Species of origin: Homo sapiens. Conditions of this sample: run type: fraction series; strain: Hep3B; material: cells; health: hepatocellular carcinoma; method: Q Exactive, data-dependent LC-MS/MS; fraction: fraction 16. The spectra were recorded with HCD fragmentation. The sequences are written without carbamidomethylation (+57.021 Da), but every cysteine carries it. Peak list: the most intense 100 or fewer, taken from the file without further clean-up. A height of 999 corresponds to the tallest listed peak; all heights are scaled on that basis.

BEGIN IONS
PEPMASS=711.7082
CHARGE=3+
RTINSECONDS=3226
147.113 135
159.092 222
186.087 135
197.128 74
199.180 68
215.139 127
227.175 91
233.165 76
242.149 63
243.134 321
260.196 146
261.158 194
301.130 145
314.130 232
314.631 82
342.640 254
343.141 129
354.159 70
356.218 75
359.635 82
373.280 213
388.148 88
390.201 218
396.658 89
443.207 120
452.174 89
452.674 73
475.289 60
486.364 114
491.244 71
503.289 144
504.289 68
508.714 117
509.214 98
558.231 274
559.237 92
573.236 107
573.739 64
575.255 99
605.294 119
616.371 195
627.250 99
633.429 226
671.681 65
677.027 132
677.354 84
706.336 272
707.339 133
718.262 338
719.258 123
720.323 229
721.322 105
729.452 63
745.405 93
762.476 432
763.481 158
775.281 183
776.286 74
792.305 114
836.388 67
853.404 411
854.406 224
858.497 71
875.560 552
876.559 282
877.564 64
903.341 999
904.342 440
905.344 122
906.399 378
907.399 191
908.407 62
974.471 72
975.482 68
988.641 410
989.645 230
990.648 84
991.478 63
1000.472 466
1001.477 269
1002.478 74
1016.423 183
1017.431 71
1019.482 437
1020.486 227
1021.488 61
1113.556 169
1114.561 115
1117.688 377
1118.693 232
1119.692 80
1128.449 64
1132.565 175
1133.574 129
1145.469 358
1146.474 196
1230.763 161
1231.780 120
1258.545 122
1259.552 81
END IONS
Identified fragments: 903.34 b8 | 875.56 y7 | 904.34 b8 isotope | 762.48 y6 | 988.64 y8 | 1117.69 y9 | 1145.47 b10 | 718.26 b6 | 243.13 LE internal | 876.56 y7 isotope | 558.23 b5 | 1118.69 y9 isotope | 989.65 y8 isotope | 633.43 y5 | 390.20 LEF internal | 373.28 y3 | 1146.47 b10 isotope | 261.16 FL internal | 775.28 b7 | 1016.42 b9 | 1230.76 y10 | 763.48 y6 isotope | 260.20 y2 | 301.13 b2 | 503.29 ILEF internal | 186.09 GQ internal | 147.11 y1 | 215.14 LE-CO internal | 905.34 b8 2nd isotope | 1258.55 b11 | 443.21 b4 | 508.71 b9 2+ | 486.36 y4 | 573.24 b10 2+ | 509.21 b9 2+ isotope | 559.24 b5 isotope | 227.18 IL internal | 452.17 b8 2+ | 388.15 b7 2+ | 990.65 y8 2nd isotope | 359.64 b6 2+ | 1259.55 b11 isotope | 1119.69 y9 2nd isotope | 233.17 FL-CO internal | 356.22 LEI internal | 776.29 b7 isotope | 452.67 b8 2+ isotope | 1017.43 b9 isotope | 354.16 b3-H2O | 199.18 IL-CO internal | 504.29 ILEF internal isotope | 1128.45 b10-NH3 | 877.56 y7 2nd isotope | 573.74 b10 2+ isotope | 242.15 QL internal
Candidates, best first:
  HYAADCGQLEILEFLLLK | very strong, 99%
Modified residues: only the fixed ones
Molecular formula: C98H153N23O28S
Monoisotopic mass: 2132.0976 Da
Protein: Myotrophin (MTPN, P58546)
Protein's organism: Homo sapiens
Observed mass: 2132.103 Da
Residues whose order the peaks leave open: H1-Y2